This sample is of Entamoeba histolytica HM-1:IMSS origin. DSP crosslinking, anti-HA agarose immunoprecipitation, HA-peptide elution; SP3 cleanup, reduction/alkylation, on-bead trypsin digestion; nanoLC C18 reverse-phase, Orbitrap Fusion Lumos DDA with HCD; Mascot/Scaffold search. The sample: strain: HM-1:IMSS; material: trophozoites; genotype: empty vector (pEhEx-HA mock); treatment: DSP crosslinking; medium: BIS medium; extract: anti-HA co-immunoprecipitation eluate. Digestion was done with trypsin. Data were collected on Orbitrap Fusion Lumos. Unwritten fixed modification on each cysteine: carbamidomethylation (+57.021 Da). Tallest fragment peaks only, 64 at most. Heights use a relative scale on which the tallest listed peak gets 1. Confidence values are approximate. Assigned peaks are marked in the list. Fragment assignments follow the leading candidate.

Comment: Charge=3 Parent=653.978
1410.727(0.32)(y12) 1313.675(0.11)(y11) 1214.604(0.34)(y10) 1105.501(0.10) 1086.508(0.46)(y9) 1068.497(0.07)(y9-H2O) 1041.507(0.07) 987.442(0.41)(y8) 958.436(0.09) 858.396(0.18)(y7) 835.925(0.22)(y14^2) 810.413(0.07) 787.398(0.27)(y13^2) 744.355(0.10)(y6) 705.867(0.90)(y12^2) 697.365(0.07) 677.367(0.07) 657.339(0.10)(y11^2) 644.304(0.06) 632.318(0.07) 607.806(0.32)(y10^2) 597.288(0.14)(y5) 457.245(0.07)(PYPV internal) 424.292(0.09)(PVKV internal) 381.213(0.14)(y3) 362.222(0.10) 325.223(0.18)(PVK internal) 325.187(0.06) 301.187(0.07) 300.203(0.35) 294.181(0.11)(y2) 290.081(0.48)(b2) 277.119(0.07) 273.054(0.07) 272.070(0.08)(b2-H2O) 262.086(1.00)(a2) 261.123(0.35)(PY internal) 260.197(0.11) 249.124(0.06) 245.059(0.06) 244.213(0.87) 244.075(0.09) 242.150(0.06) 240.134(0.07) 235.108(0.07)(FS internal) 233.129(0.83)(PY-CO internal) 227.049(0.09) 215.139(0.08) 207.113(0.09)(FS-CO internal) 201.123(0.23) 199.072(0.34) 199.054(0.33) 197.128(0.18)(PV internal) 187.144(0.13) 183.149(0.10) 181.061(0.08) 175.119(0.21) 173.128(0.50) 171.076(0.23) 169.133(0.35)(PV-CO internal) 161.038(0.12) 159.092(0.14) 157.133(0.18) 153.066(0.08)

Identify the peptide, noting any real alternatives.
CEPYPVKVENFSESFK, probability 99%

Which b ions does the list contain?
b2.

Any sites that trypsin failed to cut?
After K7; 1 in total.